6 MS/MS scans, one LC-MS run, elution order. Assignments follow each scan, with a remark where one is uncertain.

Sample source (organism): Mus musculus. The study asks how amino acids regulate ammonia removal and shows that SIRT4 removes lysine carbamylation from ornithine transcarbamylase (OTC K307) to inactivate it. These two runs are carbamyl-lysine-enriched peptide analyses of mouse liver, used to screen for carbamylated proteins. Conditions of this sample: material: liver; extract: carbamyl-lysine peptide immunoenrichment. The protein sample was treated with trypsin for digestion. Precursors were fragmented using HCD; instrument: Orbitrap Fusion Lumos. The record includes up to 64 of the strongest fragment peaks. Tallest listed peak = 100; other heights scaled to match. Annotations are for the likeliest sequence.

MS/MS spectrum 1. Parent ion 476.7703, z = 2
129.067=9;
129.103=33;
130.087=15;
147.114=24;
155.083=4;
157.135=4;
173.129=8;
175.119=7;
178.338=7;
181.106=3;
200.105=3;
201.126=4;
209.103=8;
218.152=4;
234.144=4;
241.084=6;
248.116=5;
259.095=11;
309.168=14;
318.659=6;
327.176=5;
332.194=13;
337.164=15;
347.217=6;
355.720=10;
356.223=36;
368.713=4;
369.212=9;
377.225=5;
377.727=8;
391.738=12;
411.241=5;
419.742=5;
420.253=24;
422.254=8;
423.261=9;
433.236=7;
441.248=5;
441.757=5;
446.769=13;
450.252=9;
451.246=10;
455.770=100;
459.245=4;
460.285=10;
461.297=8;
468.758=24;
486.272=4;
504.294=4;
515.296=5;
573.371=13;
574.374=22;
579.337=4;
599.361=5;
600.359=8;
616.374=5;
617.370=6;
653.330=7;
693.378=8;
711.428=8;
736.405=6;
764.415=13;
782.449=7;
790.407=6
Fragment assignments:
147.11,y1
218.15,y2
332.19,y4
616.37,y6
377.23,y7^2
129.07,b2
200.11,b3
337.16,b4
450.25,b5
129.10,y1-H2O
130.09,y1-NH3
201.13,y2-NH3
486.27,y5-NH3
599.36,y6-NH3
736.41,y7-NH3
368.71,y7-NH3^2
309.17,a4
422.25,a5
Best match: AGAHLK[Carbamyl]GGAK, 90%
Calculated mass: 951.5250 Da | Precursor mass error: +1.1 ppm | Matched intensity: 27% | Cleavages seen: 7 of 9

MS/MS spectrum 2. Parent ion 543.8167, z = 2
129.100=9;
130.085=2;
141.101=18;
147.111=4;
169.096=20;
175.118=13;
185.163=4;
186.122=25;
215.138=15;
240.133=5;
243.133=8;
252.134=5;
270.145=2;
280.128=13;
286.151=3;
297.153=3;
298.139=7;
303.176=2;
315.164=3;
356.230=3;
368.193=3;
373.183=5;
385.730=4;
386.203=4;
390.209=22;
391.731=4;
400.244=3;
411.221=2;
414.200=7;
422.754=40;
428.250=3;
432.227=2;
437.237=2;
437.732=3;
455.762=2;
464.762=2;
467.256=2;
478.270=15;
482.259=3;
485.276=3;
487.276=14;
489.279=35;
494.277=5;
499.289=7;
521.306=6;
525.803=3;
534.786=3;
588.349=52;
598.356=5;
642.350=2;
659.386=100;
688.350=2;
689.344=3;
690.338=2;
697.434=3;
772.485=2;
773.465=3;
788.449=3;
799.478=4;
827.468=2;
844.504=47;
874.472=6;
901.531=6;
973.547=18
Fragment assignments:
175.12,y1
303.18,y2
390.21,y3
489.28,y4
588.35,y5
659.39,y6
844.50,y7
422.75,y7^2
973.55,y8
487.28,y8^2
243.13,b2
428.25,b3
499.29,b4
598.36,b5
697.43,b6
286.15,y2-NH3
373.18,y3-NH3
642.35,y6-NH3
827.47,y7-NH3
478.27,y8-H2O^2
411.22,b3-NH3
482.26,b4-NH3
215.14,a2
315.16,int. EK[Carbamidomethyl]
356.23,int. K[Carbamidomethyl]AV
368.19,int. EK[Carbamidomethyl]A-H2O
386.20,int. EK[Carbamidomethyl]A
485.28,int. EK[Carbamidomethyl]AV
Best match: IEK[Carbamidomethyl]AVVSQR, 75%

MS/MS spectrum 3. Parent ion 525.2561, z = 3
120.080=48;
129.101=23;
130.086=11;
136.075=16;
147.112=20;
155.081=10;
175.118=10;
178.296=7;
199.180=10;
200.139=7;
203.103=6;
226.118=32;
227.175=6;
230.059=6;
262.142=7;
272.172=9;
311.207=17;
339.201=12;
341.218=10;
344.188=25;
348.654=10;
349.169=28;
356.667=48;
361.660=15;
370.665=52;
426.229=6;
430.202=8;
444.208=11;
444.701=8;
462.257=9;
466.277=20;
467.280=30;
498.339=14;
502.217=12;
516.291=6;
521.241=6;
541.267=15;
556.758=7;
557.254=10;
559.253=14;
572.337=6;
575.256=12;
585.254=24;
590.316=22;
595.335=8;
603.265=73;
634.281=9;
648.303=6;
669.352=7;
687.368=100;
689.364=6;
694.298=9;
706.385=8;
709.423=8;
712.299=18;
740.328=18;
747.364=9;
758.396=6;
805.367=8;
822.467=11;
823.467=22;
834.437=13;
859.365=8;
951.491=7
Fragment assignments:
147.11,y1
262.14,y2
349.17,y3
462.26,y4
590.32,y6
687.37,y7
344.19,y7^2
834.44,y8
603.27,b5
740.33,b6
370.67,b6^2
444.21,b7^2
521.24,b9^2
556.76,b10^2
129.10,y1-H2O
130.09,y1-NH3
669.35,y7-H2O
502.22,b4-H2O
585.25,b5-H2O
361.66,b6-H2O^2
648.30,b12-NH3^2
155.08,int. PG
226.12,int. PGA
339.20,int. PGAI
120.08,imm(F)
Best match: M[Oxidation]QIMT[Dehydrated]HFPGAISDK, 45%; or MQIM[Oxidation]T[Dehydrated]HFPGAISDK, 35%

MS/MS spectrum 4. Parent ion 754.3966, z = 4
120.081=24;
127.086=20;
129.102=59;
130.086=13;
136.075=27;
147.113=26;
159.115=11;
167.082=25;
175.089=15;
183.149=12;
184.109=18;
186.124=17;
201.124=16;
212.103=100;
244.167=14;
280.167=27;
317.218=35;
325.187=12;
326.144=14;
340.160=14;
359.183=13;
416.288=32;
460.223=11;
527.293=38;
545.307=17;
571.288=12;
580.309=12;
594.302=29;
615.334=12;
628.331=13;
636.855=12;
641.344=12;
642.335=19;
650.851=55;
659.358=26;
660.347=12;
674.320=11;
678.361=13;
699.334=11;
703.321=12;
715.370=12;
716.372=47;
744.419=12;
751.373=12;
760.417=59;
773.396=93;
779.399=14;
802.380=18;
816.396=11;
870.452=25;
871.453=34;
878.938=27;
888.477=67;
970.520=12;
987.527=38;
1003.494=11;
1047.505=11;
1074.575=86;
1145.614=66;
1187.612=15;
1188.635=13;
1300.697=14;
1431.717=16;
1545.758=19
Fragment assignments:
147.11,y1
317.22,y3
159.12,y3^2
416.29,y4
760.42,y7
888.48,y8
987.53,y9
1074.58,y10
1145.61,y11
460.22,b4
703.32,b6
802.38,b7
1187.61,b10
594.30,b10^2
1300.70,b11
650.85,b11^2
1431.72,b12
716.37,b12^2
1545.76,b13
773.40,b13^2
878.94,b15^2
129.10,y1-H2O
130.09,y1-NH3
642.34,y6-NH3
870.45,y8-H2O
871.45,y8-NH3
970.52,y9-NH3
678.36,y13-NH3^2
175.09,a2
184.11,int. NP-CO
201.12,int. TV
212.10,int. NP
325.19,int. PNI
326.14,int. NPN
Best match: AMKEENVK[Carbamidomethyl]TVLMNPNIASVQTNEVGLK, 70%

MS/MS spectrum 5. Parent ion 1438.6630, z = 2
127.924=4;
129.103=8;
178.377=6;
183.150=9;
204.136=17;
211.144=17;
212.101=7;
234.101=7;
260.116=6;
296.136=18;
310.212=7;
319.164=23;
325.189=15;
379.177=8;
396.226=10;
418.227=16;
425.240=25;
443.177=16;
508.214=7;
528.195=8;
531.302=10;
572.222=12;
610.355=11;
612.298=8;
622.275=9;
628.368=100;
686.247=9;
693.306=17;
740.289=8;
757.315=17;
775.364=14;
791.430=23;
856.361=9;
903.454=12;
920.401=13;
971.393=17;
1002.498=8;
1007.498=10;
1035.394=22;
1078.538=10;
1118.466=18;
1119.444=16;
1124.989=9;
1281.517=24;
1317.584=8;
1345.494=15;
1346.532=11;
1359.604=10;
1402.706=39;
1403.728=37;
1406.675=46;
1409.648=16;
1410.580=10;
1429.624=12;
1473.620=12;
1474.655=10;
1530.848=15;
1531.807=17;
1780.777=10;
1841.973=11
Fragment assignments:
204.14,y2
319.16,y3
418.23,y4
628.37,y6
791.43,y7
1007.50,y9
1078.54,y10
1403.73,y13
1531.81,y14
1359.60,y23^2
296.14,b3
443.18,b4
572.22,b5
686.25,b6
1035.39,b9
1345.49,b11
1473.62,b12
1124.99,b19^2
129.10,y1-H2O
610.36,y6-H2O
903.45,y8-NH3
379.18,b4-CH4SO
508.21,b5-CH4SO
856.36,b8-CH4SO
971.39,b9-CH4SO
1281.52,b11-CH4SO
1780.78,b15-H2O
183.15,int. PL-CO
211.14,int. PL
310.21,int. PLV
425.24,int. PLVD
Best match: GTHM[Oxidation]ENAYDFYKPN[Deamidated]LASEYPLVDGK, 90%
Calculated mass: 2875.3011 Da | Precursor mass error: +3.6 ppm | Matched intensity: 59% | Cleavages seen: 15 of 24 | Protein: Hydroxymethylglutaryl-CoA synthase, mitochondrial (Hmgcs2, P54869) | Residues: 232-256

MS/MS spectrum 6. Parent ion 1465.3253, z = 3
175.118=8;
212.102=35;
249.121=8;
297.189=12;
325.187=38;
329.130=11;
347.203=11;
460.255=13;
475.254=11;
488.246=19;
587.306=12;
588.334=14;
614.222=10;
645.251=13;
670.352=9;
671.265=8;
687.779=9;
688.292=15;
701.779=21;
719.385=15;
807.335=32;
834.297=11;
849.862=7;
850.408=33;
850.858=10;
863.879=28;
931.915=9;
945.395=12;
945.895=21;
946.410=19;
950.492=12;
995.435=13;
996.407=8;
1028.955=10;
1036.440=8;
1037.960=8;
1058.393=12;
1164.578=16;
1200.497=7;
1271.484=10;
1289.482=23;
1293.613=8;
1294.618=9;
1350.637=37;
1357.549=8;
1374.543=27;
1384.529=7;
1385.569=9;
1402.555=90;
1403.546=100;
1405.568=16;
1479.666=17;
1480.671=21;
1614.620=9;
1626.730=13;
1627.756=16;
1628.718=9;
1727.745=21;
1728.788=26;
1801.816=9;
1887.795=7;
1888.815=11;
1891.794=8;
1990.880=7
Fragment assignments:
175.12,y1
347.20,y3
475.25,y4
588.33,y5
719.39,y6
850.41,y7
1164.58,y10
1293.61,y11
1350.64,y12
1479.67,y13
1626.73,y14
1887.80,y16
614.22,b6
834.30,b8
1058.39,b10
1289.48,b13
645.25,b13^2
1402.56,b14
701.78,b14^2
807.34,b16^2
863.88,b17^2
945.40,b18^2
1271.48,b13-H2O
1384.53,b14-H2O
1036.44,b20-H2O^2
325.19,int. IPN
488.25,int. PNIY
945.90,b18^2 iso1
1294.62,y11 iso1
1403.55,b14 iso1
1480.67,y13 iso1
Best match: MAC[Carbamidomethyl]GGHGYSHSSGIPNIYVTFTPAC[Carbamidomethyl]TFEGENTVMMLQTAR isolated at M+1, 85%
Calculated mass: 4391.9530 Da | Matched intensity: 62% | Cleavages seen: 20 of 39